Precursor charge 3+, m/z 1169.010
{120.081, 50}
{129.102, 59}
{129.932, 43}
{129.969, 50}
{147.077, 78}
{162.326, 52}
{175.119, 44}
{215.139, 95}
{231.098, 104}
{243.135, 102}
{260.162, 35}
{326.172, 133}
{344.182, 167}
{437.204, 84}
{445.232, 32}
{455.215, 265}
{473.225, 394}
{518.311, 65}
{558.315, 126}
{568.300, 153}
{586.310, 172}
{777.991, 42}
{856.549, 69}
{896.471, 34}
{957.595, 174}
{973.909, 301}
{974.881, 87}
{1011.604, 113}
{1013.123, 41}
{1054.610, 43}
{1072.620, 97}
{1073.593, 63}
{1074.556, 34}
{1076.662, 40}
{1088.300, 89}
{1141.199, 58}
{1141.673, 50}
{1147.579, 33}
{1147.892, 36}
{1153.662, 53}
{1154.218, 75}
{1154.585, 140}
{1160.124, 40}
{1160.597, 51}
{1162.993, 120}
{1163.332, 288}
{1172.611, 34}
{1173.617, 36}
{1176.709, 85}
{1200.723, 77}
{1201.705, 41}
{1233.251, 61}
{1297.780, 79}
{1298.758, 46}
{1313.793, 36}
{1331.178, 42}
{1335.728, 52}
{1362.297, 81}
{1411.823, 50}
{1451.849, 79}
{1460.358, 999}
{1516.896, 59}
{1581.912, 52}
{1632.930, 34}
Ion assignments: [(175.12, "y1 +R"), (518.31, "y4 +PVF"), (856.55, "y7 +PIK"), (957.60, "y8 +T"), (1072.62, "y9 +D"), (1200.72, "y10 +K"), (1313.79, "y11 +I"), (777.99, "y13(2+) +IK"), (1076.66, "y19(2+)"), (1141.20, "y20(2+) +E"), (1176.71, "y21(2+) +A"), (1233.25, "y22(2+) +L"), (1297.78, "y23(2+) +E"), (1362.30, "y24(2+) +E"), (1411.82, "y25(2+) +V"), (1460.36, "y26(2+) +P"), (1516.90, "y27(2+) +L"), (1088.30, "y29(3+) +TE"), (243.14, "b2 +EL"), (344.18, "b3 +T"), (473.23, "b4 +E"), (586.31, "b5 +L"), (1054.61, "y9-H2O"), (1451.85, "y26-NH3(2+)"), (326.17, "b3-H2O"), (455.22, "b4-H2O"), (568.30, "b5-H2O"), (215.14, "a2"), (445.23, "a4"), (558.32, "a5"), (1162.99, "precursor-H2O(3+)"), (1163.33, "precursor-NH3(3+)"), (231.10, "int. TE"), (120.08, "F immonium")]
What it could be:
  ELTELPVEELAEKVIAGEIKIKDTPIKPVFR (0.99)
Mods: none
Chemical formula: C161H270N38O48
Share of listed intensity explained: 71%
Backbone bonds with an ion: 19 of 30
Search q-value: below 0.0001
Source protein: Large ribosomal subunit protein uL30 (rpl30, Q6LXD2)
Location: 86-116
Measured neutral mass: 3504.008 Da
Stretches of unproven order: E1-L2, K13-E18, I19-K20, P25-K27, P28-F30

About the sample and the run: Species in the dataset: Nitratidesulfovibrio vulgaris str. Hildenborough and Methanococcus maripaludis S2. Enzyme: trypsin. Instrument used: Orbitrap Exploris 480. Fragmentation used: HCD.